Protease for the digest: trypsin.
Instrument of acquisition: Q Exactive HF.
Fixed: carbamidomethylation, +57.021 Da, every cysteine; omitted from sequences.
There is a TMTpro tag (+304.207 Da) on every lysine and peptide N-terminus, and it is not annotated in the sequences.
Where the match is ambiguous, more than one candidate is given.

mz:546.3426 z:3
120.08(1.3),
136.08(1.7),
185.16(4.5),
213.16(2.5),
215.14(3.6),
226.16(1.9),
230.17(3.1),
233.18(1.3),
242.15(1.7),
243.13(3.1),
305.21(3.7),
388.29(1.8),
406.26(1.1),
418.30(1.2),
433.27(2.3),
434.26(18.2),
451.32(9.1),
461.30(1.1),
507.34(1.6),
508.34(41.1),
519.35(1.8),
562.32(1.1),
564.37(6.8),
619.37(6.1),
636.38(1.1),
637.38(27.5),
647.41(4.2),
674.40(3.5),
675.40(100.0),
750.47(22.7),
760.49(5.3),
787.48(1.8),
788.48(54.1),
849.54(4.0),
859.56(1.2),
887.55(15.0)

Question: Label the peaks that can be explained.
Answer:
ion	m/z
y1	451.32
y1(2+)	226.16
y2	508.34
y3	637.38
y4	750.47
y5	849.54
b1	434.26
b3	675.40
b4	788.48
b5	887.55
y3-H2O	619.37
a1	406.26
a2	519.35
a3	647.41
a4	760.49
a5	859.56
internal IV-CO	185.16
internal IV	213.16
internal LE-CO	215.14
internal IQ	242.15
internal LE	243.13
whole tag	305.21

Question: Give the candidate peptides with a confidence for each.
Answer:
1. EIQIVLEGK, probability 99%

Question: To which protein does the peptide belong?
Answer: ATP-dependent zinc metalloprotease YME1L1 (Yme1l1, Q925S8), residues 702 to 710.

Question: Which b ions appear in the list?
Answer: b1, b3, b4 and b5.

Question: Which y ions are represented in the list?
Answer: y1, y2, y3, y4 and y5.